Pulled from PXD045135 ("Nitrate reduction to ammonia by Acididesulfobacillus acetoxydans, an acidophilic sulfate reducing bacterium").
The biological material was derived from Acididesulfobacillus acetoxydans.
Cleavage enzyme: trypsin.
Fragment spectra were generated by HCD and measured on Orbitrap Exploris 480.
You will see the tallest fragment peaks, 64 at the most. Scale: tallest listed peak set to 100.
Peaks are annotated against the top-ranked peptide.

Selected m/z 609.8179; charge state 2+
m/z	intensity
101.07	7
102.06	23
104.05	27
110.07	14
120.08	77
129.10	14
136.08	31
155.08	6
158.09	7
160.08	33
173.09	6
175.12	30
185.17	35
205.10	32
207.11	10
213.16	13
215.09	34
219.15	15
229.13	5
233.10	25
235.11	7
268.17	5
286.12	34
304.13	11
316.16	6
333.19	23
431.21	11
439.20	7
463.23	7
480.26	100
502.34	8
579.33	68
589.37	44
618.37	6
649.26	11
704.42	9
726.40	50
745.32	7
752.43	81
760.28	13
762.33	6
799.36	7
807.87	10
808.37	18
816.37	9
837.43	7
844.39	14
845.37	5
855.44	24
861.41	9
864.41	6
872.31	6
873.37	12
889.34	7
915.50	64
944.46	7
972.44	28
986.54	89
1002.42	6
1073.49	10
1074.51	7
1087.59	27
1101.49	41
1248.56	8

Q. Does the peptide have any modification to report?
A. The answer is no.

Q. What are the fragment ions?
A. 175.12 = y1; 502.34 = y4; 589.37 = y5; 752.43 = y6; 915.50 = y7; 986.54 = y8; 1087.59 = y9; 233.10 = b2; 304.13 = b3; 158.09 = y1-NH3; 215.09 = b2-H2O; 286.12 = b3-H2O; 205.10 = a2; 104.05 = immonium M; 136.08 = immonium Y

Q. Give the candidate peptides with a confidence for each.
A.
1. MTAYYSTLLR: 0.99

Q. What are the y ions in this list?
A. y1, y4, y5, y6, y7, y8 and y9.